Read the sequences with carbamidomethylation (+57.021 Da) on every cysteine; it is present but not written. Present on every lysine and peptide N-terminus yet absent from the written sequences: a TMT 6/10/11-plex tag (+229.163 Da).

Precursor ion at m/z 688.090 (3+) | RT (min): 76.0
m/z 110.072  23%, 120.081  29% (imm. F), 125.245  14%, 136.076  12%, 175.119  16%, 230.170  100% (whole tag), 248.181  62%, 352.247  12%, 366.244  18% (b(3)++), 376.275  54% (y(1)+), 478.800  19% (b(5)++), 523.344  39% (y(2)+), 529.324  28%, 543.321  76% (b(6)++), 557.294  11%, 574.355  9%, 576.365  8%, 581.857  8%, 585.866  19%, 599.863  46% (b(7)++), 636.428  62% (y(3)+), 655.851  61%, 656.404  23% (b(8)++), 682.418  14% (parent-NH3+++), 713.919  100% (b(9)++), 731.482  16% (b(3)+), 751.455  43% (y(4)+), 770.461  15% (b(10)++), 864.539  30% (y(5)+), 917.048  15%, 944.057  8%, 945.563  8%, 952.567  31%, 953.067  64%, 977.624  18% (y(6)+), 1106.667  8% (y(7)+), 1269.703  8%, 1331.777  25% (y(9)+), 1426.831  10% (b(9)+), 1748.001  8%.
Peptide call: SGKPQELLDLFK (confidence 0.99)
Matched intensity: 64%
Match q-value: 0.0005

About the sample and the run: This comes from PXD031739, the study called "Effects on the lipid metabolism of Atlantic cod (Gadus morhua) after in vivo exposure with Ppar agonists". Species: Gadus morhua. Recorded for this sample: material: liver. Protease used: trypsin. Which instrument and fragmentation? Q Exactive and HCD.